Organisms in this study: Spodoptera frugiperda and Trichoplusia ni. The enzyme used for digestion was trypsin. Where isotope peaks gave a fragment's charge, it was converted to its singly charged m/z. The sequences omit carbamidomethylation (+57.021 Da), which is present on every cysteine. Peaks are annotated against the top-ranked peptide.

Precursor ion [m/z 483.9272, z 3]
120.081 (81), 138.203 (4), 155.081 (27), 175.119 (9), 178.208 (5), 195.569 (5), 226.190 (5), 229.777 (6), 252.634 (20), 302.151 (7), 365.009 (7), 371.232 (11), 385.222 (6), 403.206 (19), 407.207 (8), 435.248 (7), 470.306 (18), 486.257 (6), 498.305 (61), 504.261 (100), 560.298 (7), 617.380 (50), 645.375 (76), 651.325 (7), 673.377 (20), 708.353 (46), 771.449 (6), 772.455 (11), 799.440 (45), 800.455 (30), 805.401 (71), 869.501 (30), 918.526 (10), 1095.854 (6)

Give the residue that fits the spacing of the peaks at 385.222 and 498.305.
A difference of 113.083 is observed; it matches leucine or isoleucine (L/I), residue mass 113.084.

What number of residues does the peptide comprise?
It contains 12 residues.

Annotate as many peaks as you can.
m/z 175.119: y1
m/z 407.207: y3
m/z 504.261: y4
m/z 252.634: y4(2+)
m/z 651.325: y5
m/z 708.353: y6
m/z 805.401: y7
m/z 403.206: y7(2+)
m/z 385.222: b3
m/z 498.305: b4
m/z 645.375: b5
m/z 799.440: b7
m/z 486.257: y4-H2O
m/z 470.306: a4
m/z 617.380: a5
m/z 771.449: a7
m/z 155.081: internal-PG
m/z 302.151: internal-FPG
m/z 120.081: imm F

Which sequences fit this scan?
1. RDLLFPGFPTMR: 0.99

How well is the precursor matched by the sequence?
Expected m/z 483.9272; deviation 0.0 ppm.

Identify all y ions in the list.
y1, y3, y4, y5, y6 and y7.